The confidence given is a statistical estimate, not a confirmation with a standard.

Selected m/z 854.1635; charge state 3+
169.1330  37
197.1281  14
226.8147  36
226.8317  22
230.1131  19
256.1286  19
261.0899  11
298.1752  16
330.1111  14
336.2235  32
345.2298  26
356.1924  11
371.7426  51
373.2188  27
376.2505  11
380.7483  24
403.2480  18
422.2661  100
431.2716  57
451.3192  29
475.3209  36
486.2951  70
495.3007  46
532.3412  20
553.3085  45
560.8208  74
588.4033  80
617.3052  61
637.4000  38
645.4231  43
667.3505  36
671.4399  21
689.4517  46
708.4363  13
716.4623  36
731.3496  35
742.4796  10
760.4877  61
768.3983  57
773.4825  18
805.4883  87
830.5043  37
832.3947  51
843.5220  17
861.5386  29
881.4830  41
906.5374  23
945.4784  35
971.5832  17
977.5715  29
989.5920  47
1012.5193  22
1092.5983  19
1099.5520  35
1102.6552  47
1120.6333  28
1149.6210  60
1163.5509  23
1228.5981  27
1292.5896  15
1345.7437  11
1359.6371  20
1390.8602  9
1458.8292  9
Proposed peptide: [+304.2071]-NLLAGGFN[+0.9840]GPVLPVTPAWK[+304.2071] [almost certain]
Modifications: a TMTpro tag on the N-terminus, deamidation on N8 and a TMTpro tag on K19 | Precursor error: -0.9 ppm | Explained intensity: 26% | Order taken from the database: N1-L2, P10-V11, P13-V14
Peak annotations: int. PVT (298.1752), y4^2+ (403.2480), y1 (451.3192), b2 (532.3412), y2 (637.4000), b3 (645.4231), y3 (708.4363), b4 (716.4623), b5 (773.4825), y4 (805.4883), b6 (830.5043), y5 (906.5374), b7 (977.5715), b8 (1092.5983), y7 (1102.6552), b9 (1149.6210), b11 (1345.7437), b12 (1458.8292)

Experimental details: enzyme=trypsin. The instrument used was Orbitrap Fusion Lumos.